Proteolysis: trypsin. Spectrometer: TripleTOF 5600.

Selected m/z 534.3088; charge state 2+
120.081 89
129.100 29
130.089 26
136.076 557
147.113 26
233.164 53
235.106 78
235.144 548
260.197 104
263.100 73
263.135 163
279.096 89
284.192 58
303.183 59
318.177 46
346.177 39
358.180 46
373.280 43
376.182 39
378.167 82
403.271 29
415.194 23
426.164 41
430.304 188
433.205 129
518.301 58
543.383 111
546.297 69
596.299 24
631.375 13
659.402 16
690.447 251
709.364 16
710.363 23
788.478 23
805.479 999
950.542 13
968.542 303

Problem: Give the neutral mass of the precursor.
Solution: By the relation M = (m/z − 1.00728) × 2, M is 1066.603 Da.

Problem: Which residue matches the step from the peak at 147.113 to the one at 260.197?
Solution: They sit 113.084 apart, and that matches leucine or isoleucine (L/I) (residue mass 113.084).

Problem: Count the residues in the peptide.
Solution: Length: 9 residues.

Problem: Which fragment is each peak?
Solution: {"y1": 147.113, "y2": 260.197, "y3": 373.280, "y4": 430.304, "y5": 543.383, "y6": 690.447, "y7": 805.479, "y8": 968.542, "b2": 263.135, "b3": 378.167, "y8-H2O": 950.542, "a2": 235.144, "DF-CO internal": 235.106, "DF internal": 263.100, "YD internal": 279.096, "YDF internal": 426.164, "DFIG internal": 433.205, "imm(F)": 120.081, "imm(Y)": 136.076}

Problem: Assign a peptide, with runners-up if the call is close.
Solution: VYDFIGLLK (confidence 99%)